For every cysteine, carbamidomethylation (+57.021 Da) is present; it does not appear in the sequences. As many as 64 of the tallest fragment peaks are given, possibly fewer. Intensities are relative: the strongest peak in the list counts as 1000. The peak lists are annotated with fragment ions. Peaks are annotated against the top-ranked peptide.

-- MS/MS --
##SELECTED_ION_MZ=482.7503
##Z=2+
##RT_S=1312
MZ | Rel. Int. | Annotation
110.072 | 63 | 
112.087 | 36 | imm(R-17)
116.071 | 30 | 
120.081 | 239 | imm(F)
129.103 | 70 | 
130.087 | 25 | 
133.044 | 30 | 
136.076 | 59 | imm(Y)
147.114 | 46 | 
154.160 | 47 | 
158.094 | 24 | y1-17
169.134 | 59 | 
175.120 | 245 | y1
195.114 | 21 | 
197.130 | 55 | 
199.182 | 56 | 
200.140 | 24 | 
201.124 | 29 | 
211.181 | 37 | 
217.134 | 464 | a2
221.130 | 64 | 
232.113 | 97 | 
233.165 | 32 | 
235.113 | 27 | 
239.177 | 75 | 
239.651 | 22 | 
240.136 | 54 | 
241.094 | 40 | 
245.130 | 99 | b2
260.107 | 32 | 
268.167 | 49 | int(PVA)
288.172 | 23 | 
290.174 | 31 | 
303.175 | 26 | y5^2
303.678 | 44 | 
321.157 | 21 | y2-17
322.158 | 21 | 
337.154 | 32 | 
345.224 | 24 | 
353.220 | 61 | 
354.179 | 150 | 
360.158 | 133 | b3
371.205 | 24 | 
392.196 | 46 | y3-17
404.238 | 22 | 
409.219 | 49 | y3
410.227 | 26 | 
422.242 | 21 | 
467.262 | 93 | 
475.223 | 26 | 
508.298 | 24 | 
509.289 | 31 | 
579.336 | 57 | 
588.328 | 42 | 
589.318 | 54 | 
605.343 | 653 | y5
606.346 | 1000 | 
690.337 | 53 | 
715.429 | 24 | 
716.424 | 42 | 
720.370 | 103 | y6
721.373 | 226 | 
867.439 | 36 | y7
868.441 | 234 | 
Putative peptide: PFDPVAYR 0.99
Modified residues: none
Monoisotopic mass: 963.4814 Da
Mass error: +4.8 ppm
Share of listed intensity explained: 40%
Bonds covered: 5 of 7
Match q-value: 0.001
Organism: Homo sapiens
Observed mass: 963.486 Da
Peptide ends: one end was not made by the enzyme

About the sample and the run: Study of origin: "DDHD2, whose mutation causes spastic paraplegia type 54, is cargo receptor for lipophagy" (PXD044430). Organism of origin: Homo sapiens. Sample conditions: strain: 293T; material: cell lysate; genotype: FLAG-DDHD2 overexpression; treatment: oleic acid; extract: anti-FLAG immunoprecipitation. The digest was prepared with trypsin. For these measurements the instrument was Orbitrap Fusion Lumos and fragmentation was done by HCD.